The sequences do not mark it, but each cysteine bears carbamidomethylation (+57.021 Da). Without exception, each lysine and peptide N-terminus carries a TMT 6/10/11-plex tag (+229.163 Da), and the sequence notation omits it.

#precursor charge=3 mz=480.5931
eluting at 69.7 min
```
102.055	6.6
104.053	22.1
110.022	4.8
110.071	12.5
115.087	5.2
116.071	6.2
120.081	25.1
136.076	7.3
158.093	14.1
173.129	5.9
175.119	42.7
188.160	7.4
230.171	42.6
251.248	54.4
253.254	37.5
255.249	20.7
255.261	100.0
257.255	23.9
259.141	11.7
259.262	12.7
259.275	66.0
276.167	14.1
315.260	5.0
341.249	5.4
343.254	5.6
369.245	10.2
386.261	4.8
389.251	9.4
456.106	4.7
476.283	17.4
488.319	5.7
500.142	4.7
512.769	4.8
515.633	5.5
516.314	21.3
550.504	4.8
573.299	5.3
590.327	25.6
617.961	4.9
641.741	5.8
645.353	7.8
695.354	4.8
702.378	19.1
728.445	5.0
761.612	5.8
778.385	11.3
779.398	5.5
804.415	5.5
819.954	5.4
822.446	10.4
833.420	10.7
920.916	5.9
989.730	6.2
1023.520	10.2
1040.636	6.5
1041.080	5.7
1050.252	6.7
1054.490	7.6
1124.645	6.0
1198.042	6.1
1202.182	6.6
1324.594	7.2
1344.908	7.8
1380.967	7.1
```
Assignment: RFEGMNSITR
Assignment confidence: 99%
Chemical formula: C58[13C]4H103N18[15N]O18S; Theoretical neutral mass: 1438.7554 Da; Precursor error: +1.5 ppm; Backbone bonds with an ion: 6 of 9; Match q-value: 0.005; Neutral mass: 1438.757 Da
Explained peaks:
ion	m/z
y(1)	175.119
y(2)	276.167
y(3)	389.251
y(4)	476.283
y(5)	590.327
y(7)	778.385
y(1)-NH3	158.093
y(2)-NH3	259.141
y(5)-NH3	573.299
b(2)-NH3	516.314
b(3)-NH3	645.353
b(4)-NH3	702.378
b(5)-NH3	833.420
E immonium	102.055
M immonium	104.053
F immonium	120.081
cleaved tag	230.171

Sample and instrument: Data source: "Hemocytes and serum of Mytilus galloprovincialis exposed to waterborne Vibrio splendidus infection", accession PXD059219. The sample was taken from Mytilus galloprovincialis. Experimental condition: run type: fraction series; material: hemocytes; tmt mix: 5 control and 5 Vibrio splendidus infected pools; fraction: high pH fraction 6. Cleaved with trypsin. Which instrument? LTQ Orbitrap Elite.